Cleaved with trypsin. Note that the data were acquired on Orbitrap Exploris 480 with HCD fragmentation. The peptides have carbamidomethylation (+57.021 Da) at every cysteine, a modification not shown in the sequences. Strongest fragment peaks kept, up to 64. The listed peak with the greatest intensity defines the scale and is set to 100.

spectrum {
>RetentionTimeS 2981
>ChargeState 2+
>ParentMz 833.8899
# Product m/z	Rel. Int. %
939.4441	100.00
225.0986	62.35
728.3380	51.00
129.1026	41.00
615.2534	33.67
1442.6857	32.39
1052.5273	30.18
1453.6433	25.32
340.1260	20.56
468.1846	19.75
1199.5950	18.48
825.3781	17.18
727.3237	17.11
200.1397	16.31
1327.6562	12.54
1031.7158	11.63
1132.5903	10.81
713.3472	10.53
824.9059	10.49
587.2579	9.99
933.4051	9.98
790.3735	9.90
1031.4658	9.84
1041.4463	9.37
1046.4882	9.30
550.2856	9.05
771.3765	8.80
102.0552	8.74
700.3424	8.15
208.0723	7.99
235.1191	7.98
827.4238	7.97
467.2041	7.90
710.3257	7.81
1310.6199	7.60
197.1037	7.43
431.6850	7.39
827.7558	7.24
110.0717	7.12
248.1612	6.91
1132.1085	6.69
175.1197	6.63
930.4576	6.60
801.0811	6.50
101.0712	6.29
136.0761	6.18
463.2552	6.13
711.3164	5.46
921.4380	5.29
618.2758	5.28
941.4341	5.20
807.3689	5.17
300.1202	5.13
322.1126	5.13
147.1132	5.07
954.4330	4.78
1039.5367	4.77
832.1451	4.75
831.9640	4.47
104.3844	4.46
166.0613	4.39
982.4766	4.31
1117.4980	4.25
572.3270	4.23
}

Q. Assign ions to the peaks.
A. y1 147.1132; y2 248.1612; y4 463.2552; y5 550.2856; y6 713.3472; y8 939.4441; y9 1052.5273; y10 1199.5950; y11 1327.6562; y12 1442.6857; y13++ 790.3735; b2 225.0986; b3 340.1260; b4 468.1846; b5 615.2534; b6 728.3380; b8 954.4330; b9 1117.4980; y1-H2O 129.1026; y8-H2O 921.4380; y11-NH3 1310.6199; b3-H2O 322.1126; b6-NH3 711.3164; a2 197.1037; a5 587.2579; a6 700.3424; Imm-Q 101.0712; Imm-E 102.0552; Imm-H 110.0717; Imm-Y 136.0761

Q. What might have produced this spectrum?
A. SHDQFLPEYSSQTK
Confidence in the match: 99%
Alternative assignments: none in contention

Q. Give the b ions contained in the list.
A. b2, b3, b4, b5, b6, b8 and b9.

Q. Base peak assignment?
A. The ion observed at m/z 939.4441 is y8. It represents the last 8 residues (PEYSSQTK), charge 1+.

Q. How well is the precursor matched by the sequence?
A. theoretical_mz=833.8890; error=+1.1 ppm.

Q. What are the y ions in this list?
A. y1, y2, y4, y5, y6, y8, y9, y10, y11, y12 and y13.